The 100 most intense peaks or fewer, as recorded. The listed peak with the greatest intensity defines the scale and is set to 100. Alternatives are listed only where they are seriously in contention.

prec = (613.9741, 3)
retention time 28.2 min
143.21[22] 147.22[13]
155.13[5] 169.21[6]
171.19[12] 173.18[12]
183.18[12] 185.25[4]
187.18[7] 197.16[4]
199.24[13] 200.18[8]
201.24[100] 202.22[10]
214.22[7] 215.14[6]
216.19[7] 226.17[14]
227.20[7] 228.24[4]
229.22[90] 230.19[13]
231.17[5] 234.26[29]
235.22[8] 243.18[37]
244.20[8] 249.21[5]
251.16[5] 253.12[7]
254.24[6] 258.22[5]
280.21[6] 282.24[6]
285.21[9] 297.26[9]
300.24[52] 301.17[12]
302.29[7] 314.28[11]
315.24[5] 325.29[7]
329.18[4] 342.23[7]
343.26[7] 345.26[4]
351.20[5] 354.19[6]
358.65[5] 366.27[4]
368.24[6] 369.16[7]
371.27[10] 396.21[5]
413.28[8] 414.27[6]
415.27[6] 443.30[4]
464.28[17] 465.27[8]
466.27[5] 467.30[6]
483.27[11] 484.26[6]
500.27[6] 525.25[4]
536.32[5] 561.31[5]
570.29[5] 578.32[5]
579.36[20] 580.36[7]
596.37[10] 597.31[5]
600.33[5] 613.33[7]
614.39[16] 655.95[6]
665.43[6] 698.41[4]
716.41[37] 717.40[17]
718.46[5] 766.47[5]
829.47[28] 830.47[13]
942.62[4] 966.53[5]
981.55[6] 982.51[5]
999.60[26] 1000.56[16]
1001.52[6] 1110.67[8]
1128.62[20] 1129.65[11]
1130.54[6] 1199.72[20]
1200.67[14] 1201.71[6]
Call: VEAVNQAEGIIHDTESK [very strong, 99%]
Modified residues: none | Calculated mass: 1838.9010 Da | Cleavages seen: 12 of 16 | Species: Apis mellifera | Order not shown by the fragments: V1-E2, V4-Q6, T14-E15
What each peak is:
ion	m/z
a2	201.24
b2	229.22
b3	300.24
y6	716.41
y2	234.26
y7	829.47
y9	999.60
y11	1199.72
y5	579.36
y10	1128.62
y4	464.28
y6 isotope	717.40
y9 isotope	1000.56
y11 isotope	1200.67
y1	147.22
y7 isotope	830.47
y10 isotope	1129.65
a4 or y10-H2O+++	371.27
y10-H2O	1110.67
y2-H2O	216.19
y5 isotope	580.36
b3-H2O	282.24
y5-H2O	561.31
y3-H2O	345.26
y6-H2O	698.41
y8	942.62

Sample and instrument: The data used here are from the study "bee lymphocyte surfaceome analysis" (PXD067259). The biological source of the sample is Apis mellifera. Sample details: material: hemocytes; extract: cell-surface tryptic shaving peptides. Proteolysis was carried out with trypsin. Measured on Orbitrap Exploris 240 (HCD). Fragment m/z values are accurate only to about 0.5.